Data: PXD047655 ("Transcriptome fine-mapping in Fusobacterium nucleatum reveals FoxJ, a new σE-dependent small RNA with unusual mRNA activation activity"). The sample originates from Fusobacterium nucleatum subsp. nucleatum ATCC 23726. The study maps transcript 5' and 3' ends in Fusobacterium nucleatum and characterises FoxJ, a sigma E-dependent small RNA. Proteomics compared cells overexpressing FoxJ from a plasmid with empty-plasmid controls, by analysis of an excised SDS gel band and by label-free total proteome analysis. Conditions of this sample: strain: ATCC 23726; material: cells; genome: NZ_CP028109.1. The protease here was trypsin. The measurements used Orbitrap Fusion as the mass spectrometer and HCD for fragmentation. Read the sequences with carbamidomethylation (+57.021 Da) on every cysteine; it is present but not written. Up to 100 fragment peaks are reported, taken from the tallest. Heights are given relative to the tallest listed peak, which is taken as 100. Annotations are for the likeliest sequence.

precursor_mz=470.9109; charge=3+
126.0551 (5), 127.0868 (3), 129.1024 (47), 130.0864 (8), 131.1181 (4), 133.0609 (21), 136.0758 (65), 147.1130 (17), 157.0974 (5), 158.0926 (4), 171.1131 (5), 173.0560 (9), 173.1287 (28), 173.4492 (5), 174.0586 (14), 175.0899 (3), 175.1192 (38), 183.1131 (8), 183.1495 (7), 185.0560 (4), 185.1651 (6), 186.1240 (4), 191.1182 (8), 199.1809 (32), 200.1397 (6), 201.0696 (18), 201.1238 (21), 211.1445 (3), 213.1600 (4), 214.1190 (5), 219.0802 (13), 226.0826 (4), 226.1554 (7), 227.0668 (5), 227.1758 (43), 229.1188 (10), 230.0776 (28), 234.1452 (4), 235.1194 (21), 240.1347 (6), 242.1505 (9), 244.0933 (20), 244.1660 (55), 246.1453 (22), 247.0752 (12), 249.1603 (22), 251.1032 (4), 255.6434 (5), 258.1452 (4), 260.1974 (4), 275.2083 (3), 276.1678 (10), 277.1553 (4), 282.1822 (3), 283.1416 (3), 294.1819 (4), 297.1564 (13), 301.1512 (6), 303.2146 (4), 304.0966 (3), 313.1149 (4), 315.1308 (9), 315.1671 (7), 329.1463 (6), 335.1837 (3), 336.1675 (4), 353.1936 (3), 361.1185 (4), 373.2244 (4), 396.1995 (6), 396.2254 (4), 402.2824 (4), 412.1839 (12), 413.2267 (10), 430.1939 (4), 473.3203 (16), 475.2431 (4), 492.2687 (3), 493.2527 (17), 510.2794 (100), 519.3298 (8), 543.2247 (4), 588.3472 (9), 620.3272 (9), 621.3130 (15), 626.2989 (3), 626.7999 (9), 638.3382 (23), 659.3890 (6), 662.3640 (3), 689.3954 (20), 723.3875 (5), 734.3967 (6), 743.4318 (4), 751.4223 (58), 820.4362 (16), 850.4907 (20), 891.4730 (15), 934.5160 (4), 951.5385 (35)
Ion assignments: y1 at 175.1192, y2 at 276.1678, y3 at 413.2267, y4 at 510.2794, y4++ at 255.6434, y5 at 638.3382, y6 at 751.4223, y7 at 850.4907, y8 at 951.5385, b2 at 247.0752, b3 at 304.0966, b4 at 361.1185, y1-NH3 at 158.0926, y3-NH3 at 396.1995, y4-H2O at 492.2687, y4-NH3 at 493.2527, y5-H2O at 620.3272, y5-NH3 at 621.3130, y6-NH3 at 734.3967, y8-NH3 at 934.5160, b6-H2O at 543.2247, a2 at 219.0802, GGV internal at 214.1190, DGG internal at 230.0776, GVT-H2O internal at 240.1347, GVT internal at 258.1452, GGVT internal at 315.1671, DGGV internal at 329.1463, PHT internal at 336.1675
Sequence: MDGGVTVLQPHTR 0.99
Precursor mass error: +1.7 ppm | Backbone bonds with an ion: 11 of 12 | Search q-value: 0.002 | Protein: Glucose-1-phosphate adenylyltransferase (glgC, Q8RF63) | Precursor neutral mass: 1409.711 Da | Residues the ladder does not order: M1-D2